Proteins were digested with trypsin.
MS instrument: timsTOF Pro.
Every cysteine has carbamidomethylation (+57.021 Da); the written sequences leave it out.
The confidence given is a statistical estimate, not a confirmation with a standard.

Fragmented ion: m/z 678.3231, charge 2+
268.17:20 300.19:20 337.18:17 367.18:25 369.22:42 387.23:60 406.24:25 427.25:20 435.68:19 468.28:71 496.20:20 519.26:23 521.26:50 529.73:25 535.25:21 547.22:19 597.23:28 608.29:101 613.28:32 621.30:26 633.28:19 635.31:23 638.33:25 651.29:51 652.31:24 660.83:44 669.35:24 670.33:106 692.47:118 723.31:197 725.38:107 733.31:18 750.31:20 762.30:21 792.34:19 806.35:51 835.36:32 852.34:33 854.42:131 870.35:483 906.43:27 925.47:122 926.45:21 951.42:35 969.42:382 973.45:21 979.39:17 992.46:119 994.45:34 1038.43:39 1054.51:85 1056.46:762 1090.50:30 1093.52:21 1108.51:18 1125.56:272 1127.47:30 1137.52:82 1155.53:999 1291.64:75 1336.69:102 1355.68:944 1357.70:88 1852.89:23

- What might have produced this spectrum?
  SIVSVM(ox)DSDTTGK - very strong

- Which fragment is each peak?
  - 1155.53: y11
- 1056.46: y10
- 870.35: y8
- 969.42: y9
- 723.31: y7
- 992.46: y10-CH4SO
- 608.29: y6
- 1137.52: y11-H2O
- 468.28: b5-H2O
- 387.23: b4
- 806.35: y8-CH4SO
- 521.26: y5
- 369.22: b4-H2O
- 1038.43: y10-H2O
- 951.42: y9-H2O
- 852.34: y8-H2O
- 406.24: y4
- 300.19: b3
- 435.68: y8^2+

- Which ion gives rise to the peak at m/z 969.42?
  m/z: 969.42 | Ion: y9 | Description: the last 9 residues (VMDSDTTGK), charge 1+